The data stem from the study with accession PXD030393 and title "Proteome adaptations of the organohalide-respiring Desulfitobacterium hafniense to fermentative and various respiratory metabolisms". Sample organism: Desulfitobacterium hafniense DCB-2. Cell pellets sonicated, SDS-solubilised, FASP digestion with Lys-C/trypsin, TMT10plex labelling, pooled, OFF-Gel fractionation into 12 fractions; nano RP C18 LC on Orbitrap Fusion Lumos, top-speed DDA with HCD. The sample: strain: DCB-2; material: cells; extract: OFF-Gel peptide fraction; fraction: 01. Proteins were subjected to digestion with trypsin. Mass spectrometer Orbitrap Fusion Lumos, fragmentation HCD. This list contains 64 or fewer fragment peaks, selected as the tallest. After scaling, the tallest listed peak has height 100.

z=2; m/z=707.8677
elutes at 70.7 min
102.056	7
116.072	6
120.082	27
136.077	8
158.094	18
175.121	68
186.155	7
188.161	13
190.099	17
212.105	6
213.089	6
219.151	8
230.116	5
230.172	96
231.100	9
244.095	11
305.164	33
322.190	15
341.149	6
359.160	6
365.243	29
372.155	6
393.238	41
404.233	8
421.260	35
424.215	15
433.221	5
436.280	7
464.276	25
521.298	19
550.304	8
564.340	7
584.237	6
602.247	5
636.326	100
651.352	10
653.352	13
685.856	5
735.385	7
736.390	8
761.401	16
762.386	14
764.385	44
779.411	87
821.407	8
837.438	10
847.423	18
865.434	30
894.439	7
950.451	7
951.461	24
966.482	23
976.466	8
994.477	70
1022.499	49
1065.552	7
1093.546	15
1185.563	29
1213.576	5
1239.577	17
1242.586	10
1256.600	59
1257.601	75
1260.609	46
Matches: {"[TMT6plex]-YAGDQTEVFR": "99%"}
Modified residues: a TMT 6/10/11-plex tag on the N-terminus | Monoisotopic mass: 1413.7091 Da | Precursor error: +8.3 ppm | Matched intensity: 74% | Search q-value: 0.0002 | Organism: Desulfitobacterium hafniense
Fragment annotation:
102.06: immonium E
120.08: immonium F
136.08: immonium Y
158.09: y(1)-NH3
175.12: y(1)
212.11: QT-H2O internal
213.09: TE-H2O internal
230.12: QT internal
230.17: cleaved tag
231.10: TE internal
244.10: DQ internal
305.16: y(2)-NH3
322.19: y(2)
341.15: QTE-H2O internal
359.16: QTE internal
365.24: a(1)
372.16: AGDQ internal
393.24: b(1)
404.23: y(3)-NH3
421.26: y(3)
436.28: a(2)
464.28: b(2)
521.30: b(3)
550.30: y(4)
636.33: b(4)
651.35: y(5)
736.39: a(5)
761.40: y(6)-H2O
762.39: y(6)-NH3
764.39: b(5)
779.41: y(6)
837.44: a(6)
847.42: b(6)-H2O
865.43: b(6)
894.44: y(7)
951.46: y(8)
966.48: a(7)
976.47: b(7)-H2O
994.48: b(7)
1022.50: y(9)
1065.55: a(8)
1093.55: b(8)